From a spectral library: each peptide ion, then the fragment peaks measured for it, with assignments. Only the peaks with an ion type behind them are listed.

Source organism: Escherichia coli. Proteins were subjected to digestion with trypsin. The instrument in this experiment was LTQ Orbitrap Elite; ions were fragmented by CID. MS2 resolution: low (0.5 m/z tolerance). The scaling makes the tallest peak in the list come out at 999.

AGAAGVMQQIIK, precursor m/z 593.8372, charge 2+
Masse 200.09 Int. 125 b3, Masse 243.06 Int. 202 a4 or y2-NH3, Masse 260.23 Int. 194 y2, Masse 271.11 Int. 234 b4, Masse 300.09 Int. 77 a5, Masse 328.14 Int. 218 b5, Masse 409.21 Int. 78 b6-H2O, Masse 501.35 Int. 246 y4
Masse 530.28 Int. 97 a7 or y10 2+, Masse 558.21 Int. 345 b7, Masse 611.51 Int. 75 y5-H2O, Masse 629.45 Int. 324 y5, Masse 630.48 Int. 71 y5 isotope, Masse 760.37 Int. 999 y6, Masse 761.51 Int. 192 y6 isotope, Masse 859.37 Int. 293 y7
Masse 916.52 Int. 632 y8, Masse 917.72 Int. 227 y8 isotope, Masse 987.50 Int. 120 y9, Masse 1040.65 Int. 324 b11, Masse 1041.71 Int. 152 b11 isotope
Estimated probability: 0.99

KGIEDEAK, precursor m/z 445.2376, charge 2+
Masse 128.87 Int. 508 y1-H2O, Masse 146.87 Int. 388 y1, Masse 167.84 Int. 128 b2-H2O, Masse 168.92 Int. 169 b2-NH3, Masse 185.89 Int. 227 b2, Masse 199.91 Int. 134 y2-H2O, Masse 217.94 Int. 999 y2, Masse 270.98 Int. 115 a3
Masse 281.12 Int. 72 b3-H2O, Masse 298.93 Int. 158 b3, Masse 328.99 Int. 248 y3-H2O, Masse 347.03 Int. 281 y3, Masse 410.08 Int. 214 b4-H2O, Masse 543.12 Int. 255 b5, Masse 544.24 Int. 113 b5 isotope, Masse 591.13 Int. 70 y5
Masse 655.22 Int. 92 b6-NH3, Masse 672.14 Int. 364 b6, Masse 673.17 Int. 112 b6 isotope, Masse 743.16 Int. 116 b7, Masse 761.22 Int. 336 y7, Masse 762.35 Int. 116 y7 isotope
Estimated probability: 0.99

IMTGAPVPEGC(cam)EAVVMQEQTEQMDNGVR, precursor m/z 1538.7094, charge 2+
Masse 445.33 Int. 388 y4, Masse 560.36 Int. 210 y5, Masse 670.41 Int. 179 b7, Masse 819.52 Int. 366 y7, Masse 948.47 Int. 317 y8, Masse 1049.52 Int. 353 y9, Masse 1177.54 Int. 413 y10, Masse 1178.66 Int. 114 y10 isotope
Masse 1306.54 Int. 462 y11, Masse 1412.69 Int. 221 b14, Masse 1413.67 Int. 172 b14 isotope, Masse 1417.67 Int. 302 y12-NH3, Masse 1434.61 Int. 365 y12, Masse 1435.76 Int. 383 y12 isotope, Masse 1511.81 Int. 351 b15, Masse 1512.96 Int. 242 b15 isotope
Masse 1565.47 Int. 755 y13, Masse 1566.32 Int. 327 y13 isotope, Masse 1664.68 Int. 999 y14, Masse 1665.73 Int. 768 y14 isotope, Masse 1752.79 Int. 209 b17-H2O, Masse 1763.76 Int. 136 y15, Masse 1834.96 Int. 530 y16, Masse 1899.94 Int. 134 b18
Masse 1900.92 Int. 136 b18 isotope
Estimated probability: 0.99

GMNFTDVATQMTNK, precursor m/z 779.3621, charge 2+
Masse 261.17 Int. 150 y2, Masse 303.03 Int. 124 b3, Masse 362.15 Int. 263 y3, Masse 450.20 Int. 236 b4, Masse 493.15 Int. 582 y4, Masse 504.22 Int. 208 y9 2+, Masse 534.01 Int. 176 b5-NH3, Masse 621.16 Int. 322 y5
Masse 666.08 Int. 233 b6, Masse 666.98 Int. 105 b6 isotope, Masse 722.24 Int. 999 y6, Masse 723.38 Int. 179 y6 isotope, Masse 765.20 Int. 617 b7, Masse 770.25 Int. 192 parent-H2O 2+, Masse 793.30 Int. 842 y7, Masse 794.30 Int. 282 y7 isotope
Masse 836.10 Int. 186 b8, Masse 892.42 Int. 120 y8, Masse 1007.25 Int. 380 y9, Masse 1008.42 Int. 234 y9 isotope, Masse 1108.39 Int. 295 y10, Masse 1109.25 Int. 165 y10 isotope, Masse 1196.35 Int. 195 b11, Masse 1255.50 Int. 157 y11
Estimated probability: 0.99